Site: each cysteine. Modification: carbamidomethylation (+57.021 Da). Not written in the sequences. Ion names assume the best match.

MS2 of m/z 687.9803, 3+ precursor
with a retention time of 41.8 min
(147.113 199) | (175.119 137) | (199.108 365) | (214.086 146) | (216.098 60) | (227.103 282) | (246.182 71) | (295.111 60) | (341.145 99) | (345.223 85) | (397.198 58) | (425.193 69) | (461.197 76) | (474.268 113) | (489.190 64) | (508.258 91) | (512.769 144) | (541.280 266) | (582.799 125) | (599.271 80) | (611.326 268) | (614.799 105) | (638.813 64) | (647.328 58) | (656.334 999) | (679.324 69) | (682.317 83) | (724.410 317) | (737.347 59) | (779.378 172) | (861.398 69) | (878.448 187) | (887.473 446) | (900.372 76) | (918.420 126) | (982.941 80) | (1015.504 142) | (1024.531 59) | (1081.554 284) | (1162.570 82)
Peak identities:
ion	m/z
a2+	199.108
b2+	227.103
y1+	147.113
y8+	878.448
y7+	779.378
y9+	1015.504
y16++	918.420
b3+	341.145
y9++	508.258
y10+	1162.570
y17++	982.941
y2+	246.182
y15++	861.398
y13-H2O++	737.347
y6-NH3+	647.328
Sequence: PENTEEAEFHVDESTTVK, 99%
Modifications: none | Calculated mass: 2060.9175 Da | Intensity explained: 33% | Precursor neutral mass: 2060.919 Da | Stretches of unproven order: T4-E8, D12-T16

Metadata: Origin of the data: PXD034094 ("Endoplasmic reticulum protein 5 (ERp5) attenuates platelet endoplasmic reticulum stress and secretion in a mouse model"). Organism: Mus musculus. Conditions of this sample: genotype: wild type; material: platelet releasate; treatment: thrombin 0.5 U/ml; time: 5 min; sex: male. Protease: trypsin. Fragmentation: HCD; instrument: Q Exactive HF.